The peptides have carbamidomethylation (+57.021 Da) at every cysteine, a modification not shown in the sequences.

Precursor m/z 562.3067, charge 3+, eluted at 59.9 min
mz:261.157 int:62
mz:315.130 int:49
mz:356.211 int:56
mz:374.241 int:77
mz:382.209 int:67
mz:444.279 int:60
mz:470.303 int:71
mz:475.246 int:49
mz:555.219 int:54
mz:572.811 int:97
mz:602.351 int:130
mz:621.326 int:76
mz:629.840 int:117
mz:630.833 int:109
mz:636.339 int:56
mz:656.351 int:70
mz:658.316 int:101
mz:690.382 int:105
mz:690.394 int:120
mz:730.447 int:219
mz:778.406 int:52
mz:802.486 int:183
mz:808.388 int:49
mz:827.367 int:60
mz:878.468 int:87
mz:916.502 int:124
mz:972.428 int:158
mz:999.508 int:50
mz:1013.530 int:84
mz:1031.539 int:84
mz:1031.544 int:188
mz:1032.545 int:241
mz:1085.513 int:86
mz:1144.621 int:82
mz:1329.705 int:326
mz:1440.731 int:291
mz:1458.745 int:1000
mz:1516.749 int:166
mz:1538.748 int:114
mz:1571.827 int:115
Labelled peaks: y(2) (261.157), internal EAN (315.130), y(3) (374.241), y(4)-17 (470.303), y(10)^2+ (572.811), y(5) (602.351), y(11)-17^2+ (621.326), y(11)^2+ (629.840), b(12)^2+ (656.351), y(6) (730.447), y(8) (916.502), y(9)-18 (1013.530), y(9) (1031.539), y(10) (1144.621), y(12) (1329.705), y(13)-18 (1440.731), y(13) (1458.745), y(14) (1571.827)
Sequence: LLEANIDDAKDLLNK
Match confidence: 99%
Mods: none
Chemical formula: C73H125N19O26
Precursor error: -3.6 ppm
Explained intensity: 58%
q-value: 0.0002
Precursor neutral mass: 1683.898 Da

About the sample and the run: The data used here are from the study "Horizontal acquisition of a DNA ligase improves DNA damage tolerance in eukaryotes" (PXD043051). The sample is from Adineta vaga. Proteins were subjected to digestion with trypsin. The experiment used timsTOF Pro as its mass spectrometer.